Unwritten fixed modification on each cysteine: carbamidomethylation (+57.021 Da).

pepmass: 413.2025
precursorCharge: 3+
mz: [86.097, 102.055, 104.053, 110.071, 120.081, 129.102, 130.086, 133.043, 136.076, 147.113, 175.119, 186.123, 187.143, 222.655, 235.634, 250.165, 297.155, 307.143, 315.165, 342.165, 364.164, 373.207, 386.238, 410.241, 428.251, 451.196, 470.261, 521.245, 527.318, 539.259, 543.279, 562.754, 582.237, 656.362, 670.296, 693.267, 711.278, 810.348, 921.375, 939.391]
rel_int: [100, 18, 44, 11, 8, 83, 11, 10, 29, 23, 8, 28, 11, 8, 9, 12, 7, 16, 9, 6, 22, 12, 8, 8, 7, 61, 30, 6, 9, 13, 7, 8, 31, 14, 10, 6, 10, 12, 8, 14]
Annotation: y1 +K = 147.113, y2 +C = 307.143, y3 +G = 364.164, y4 +S = 451.196, y5 +M = 582.237, y6 +E = 711.278, y7 +V = 810.348, y8 +E = 939.391, y10++ +GK = 562.754, b4 = 428.251, b5 +V = 527.318, b6 +E = 656.362, y1-H2O = 129.102, y1-NH3 = 130.086, y6-H2O = 693.267, y8-H2O = 921.375, b4-H2O = 410.241, int(GK) = 186.123, int(GKE-H2O) = 297.155, int(GKE) = 315.165, imm(L/I) = 86.097, imm(E) = 102.055, imm(M) = 104.053, imm(C(cam)) = 133.043
Suggested sequence: LGKEVEMSGCK
Match confidence: 99%
Modified residues: only the fixed ones
Chemical formula: C50H88N14O18S2
Mass error: +1.2 ppm
Stretches of unproven order: G2-K3

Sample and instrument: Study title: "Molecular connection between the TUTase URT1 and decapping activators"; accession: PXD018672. Source organism: Arabidopsis thaliana.